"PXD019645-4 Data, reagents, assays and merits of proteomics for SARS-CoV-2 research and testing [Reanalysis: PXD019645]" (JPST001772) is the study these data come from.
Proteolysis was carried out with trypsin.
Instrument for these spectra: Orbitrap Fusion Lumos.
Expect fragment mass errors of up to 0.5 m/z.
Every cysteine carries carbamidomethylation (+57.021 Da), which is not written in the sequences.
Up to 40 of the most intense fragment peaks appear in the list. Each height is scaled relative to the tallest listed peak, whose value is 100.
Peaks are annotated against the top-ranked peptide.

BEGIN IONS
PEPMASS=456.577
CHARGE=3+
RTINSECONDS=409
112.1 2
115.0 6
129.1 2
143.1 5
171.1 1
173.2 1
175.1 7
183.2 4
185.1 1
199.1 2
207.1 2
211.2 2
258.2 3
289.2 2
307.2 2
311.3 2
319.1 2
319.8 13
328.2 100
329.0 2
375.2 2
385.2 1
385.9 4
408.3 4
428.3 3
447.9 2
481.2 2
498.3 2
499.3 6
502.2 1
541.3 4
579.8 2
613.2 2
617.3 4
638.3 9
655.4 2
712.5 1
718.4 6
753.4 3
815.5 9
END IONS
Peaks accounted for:
| m/z | ion |
|---|---|
| 175.1 | y1 +R |
| 499.3 | y4 +PRA |
| 328.2 | y8+++ |
| 129.1 | b2 +GA |
| 258.2 | b3 +E |
| 481.2 | y4-H2O |
Peptide call: GAEAGPERTPRAR
Estimated confidence: 80%
Could also be: other, probability 20%
Measured neutral mass: 1366.709 Da